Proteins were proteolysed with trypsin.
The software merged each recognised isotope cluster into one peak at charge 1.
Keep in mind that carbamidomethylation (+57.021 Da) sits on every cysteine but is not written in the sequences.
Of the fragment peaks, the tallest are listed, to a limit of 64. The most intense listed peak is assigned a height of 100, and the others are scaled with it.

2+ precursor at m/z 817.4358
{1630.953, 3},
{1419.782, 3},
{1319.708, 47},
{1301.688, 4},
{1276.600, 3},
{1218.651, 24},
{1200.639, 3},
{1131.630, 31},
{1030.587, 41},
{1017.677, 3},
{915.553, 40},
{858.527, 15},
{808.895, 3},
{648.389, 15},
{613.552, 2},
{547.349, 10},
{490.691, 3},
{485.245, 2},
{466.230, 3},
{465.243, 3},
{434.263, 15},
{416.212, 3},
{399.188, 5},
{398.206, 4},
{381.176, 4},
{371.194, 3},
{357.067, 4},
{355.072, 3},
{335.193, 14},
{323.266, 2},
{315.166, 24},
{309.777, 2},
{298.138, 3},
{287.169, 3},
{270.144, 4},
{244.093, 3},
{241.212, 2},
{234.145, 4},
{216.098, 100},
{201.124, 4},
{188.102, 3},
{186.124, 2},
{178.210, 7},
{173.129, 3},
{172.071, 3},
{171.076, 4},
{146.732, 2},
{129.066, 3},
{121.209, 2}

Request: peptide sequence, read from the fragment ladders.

From precursor m/z 817.4358 and charge 2+, the neutral mass comes to 1632.857 Da.

With water plus a proton (19.018) as the starting point, the y ladder from the C-terminus reads:
y2 234.145: +215.127 = possibly K + S
y3 335.193: +101.048 = T
y4 434.263: +99.070 = V
y5 547.349: +113.086 = L/I
y6 648.389: +101.040 = T
y8 858.527: +210.138 = possibly L/I + P
y9 915.553: +57.026 = G
y10 1030.587: +115.034 = possibly D
y11 1131.630: +101.043 = T
y12 1218.651: +87.021 = S
y13 1319.708: +101.057 = T
How far from the last y ion to MH+? 314.16 = possibly K + W, or Q + W

The b series goes from the N-terminus, and its starting value is a proton (1.007):
b2 216.098: +215.091 = possibly N + T, or Q + S
b3 315.166: +99.068 = V
b4 416.212: +101.046 = T

What the steps support is <215.091>VTST<115.034>G<210.138>TLVT<215.127>; they leave the rest open. L stands for leucine or isoleucine, which have the same mass.

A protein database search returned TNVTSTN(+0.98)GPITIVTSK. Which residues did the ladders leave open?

The gap of 215.091 is TN, calculated 215.091.
The gap of 115.034 is N(+0.98), calculated 115.027.
The gap of 210.138 is PI, calculated 210.137.
The gap of 215.127 is SK, calculated 215.127.
Peptide mass: 1632.857 Da (calculated).

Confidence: secure, 99%
Explained peaks:
* 234.145 = y2 +SK
* 335.193 = y3 +T
* 434.263 = y4 +V
* 547.349 = y5 +I
* 648.389 = y6 +T
* 858.527 = y8 +PI
* 915.553 = y9 +G
* 1030.587 = y10 +N(+0.98)
* 1131.630 = y11 +T
* 1218.651 = y12 +S
* 1319.708 = y13 +T
* 216.098 = b2 +TN
* 315.166 = b3 +V
* 416.212 = b4 +T
* 1200.639 = y12-H2O
* 1301.688 = y13-H2O
* 298.138 = b3-NH3
* 398.206 = b4-H2O
* 399.188 = b4-NH3
* 485.245 = b5-H2O
* 188.102 = a2
* 287.169 = a3
* 173.129 = internal VT-CO
* 201.124 = internal VT